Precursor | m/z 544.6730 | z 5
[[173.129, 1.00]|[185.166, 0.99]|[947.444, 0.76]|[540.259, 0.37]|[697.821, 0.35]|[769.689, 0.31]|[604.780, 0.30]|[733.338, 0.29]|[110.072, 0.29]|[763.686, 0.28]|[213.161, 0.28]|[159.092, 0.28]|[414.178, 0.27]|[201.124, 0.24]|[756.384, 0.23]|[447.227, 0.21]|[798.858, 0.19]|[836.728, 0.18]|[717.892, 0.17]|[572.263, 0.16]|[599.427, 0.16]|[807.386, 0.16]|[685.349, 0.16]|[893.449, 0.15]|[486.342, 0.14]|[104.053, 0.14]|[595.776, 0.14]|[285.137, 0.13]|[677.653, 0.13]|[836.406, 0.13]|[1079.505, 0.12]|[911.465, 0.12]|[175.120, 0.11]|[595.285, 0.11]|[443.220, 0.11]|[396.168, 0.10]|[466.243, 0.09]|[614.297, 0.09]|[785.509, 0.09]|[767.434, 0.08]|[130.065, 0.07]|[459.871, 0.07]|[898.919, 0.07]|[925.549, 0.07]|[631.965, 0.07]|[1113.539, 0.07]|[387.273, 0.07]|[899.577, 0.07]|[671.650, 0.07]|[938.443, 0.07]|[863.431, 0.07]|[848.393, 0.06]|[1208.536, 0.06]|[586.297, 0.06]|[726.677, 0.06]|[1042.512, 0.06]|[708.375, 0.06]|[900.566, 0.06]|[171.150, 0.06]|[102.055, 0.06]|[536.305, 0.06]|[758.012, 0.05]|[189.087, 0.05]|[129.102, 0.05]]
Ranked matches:
#1 VISLEFHPTVMAWEGEHAIEHMR | 0.99
PTMs: none
Theoretical neutral mass: 2718.3047 Da
Backbone bonds with an ion: 19 of 22
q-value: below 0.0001
Protein: cytochrome-c3 hydrogenase (hysB, Q72AS4)
Protein's organism: Nitratidesulfovibrio vulgaris
Neutral mass: 2718.329 Da
Ions assigned: 102.055 is imm. E | 104.053 is imm. M | 110.072 is imm. H | 159.092 is imm. W | 173.129 is int(IS-CO) | 175.120 is y1 | 185.166 is a2 | 201.124 is int(IS) | 213.161 is b2 | 285.137 is int(FH) | 396.168 is int(EFH-H2O) | 414.178 is int(EFH) | 443.220 is y3 | 447.227 is y7²⁺ | 540.259 is y9²⁺ | 572.263 is y4 | 595.776 is y10-H2O²⁺ | 604.780 is y10²⁺ | 631.965 is y16³⁺ | 677.653 is y17³⁺ | 685.349 is y5 | 697.821 is y11²⁺ | 726.677 is y18³⁺ | 733.338 is y12²⁺ | 756.384 is y6 | 769.689 is y19³⁺ | 798.858 is y13²⁺ | 807.386 is y20³⁺ | 848.393 is y14²⁺ | 893.449 is y7 | 898.919 is y15²⁺ | 938.443 is y16-H2O²⁺ | 947.444 is y16²⁺ | 1079.505 is y9
Probable second peptide in the scan: TSNWLVLVR, 2+, precursor 544.32. Ions: 189.087 is b2 | 387.273 is y3 | 486.342 is y4 | 599.427 is y5 | 785.509 is y6

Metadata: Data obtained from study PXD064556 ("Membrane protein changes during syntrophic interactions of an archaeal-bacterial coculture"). The study's record names Nitratidesulfovibrio vulgaris str. Hildenborough and Methanococcus maripaludis S2. Sample details: material: whole cells; medium: CCMA medium, anaerobic, 37 °C; time: stationary phase. The digest was prepared with trypsin. Acquired on Orbitrap Exploris 480 with HCD.